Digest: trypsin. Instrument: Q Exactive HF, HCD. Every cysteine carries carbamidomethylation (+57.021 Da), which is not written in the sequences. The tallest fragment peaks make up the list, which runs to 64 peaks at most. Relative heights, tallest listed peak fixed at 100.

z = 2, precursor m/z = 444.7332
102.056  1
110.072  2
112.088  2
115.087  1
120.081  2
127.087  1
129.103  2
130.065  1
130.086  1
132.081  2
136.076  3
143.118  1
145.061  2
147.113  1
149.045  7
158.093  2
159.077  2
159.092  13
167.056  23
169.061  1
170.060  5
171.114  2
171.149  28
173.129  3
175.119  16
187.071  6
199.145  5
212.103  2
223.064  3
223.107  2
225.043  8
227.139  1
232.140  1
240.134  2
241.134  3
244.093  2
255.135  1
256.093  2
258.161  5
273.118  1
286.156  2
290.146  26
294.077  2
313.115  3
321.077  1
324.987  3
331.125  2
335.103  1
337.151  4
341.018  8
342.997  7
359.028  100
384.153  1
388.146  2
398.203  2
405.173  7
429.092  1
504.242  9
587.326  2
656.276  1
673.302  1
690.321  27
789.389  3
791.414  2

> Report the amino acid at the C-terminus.
Arginine, written R.

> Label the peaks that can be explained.
* 171.15 = a2
* 690.32 = y5
* 290.15 = y2
* 175.12 = y1
* 159.09 = Imm-W
* 504.24 = y4
* 405.17 = y3
* 199.15 = b2
* 337.15 = y5-NH3++
* 789.39 = y6
* 158.09 = y1-NH3
* 388.15 = y3-NH3
* 112.09 = Imm-R-NH3
* 273.12 = y2-NH3

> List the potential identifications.
VVWVDDR (0.99)

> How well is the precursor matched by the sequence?
theoretical_mz=444.7323; error=+1.9 ppm.

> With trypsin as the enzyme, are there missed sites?
Missed sites: 0.

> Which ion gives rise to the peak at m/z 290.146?
m/z 290.146 is due to y2, that is, the last 2 residues (DR), charge 1+.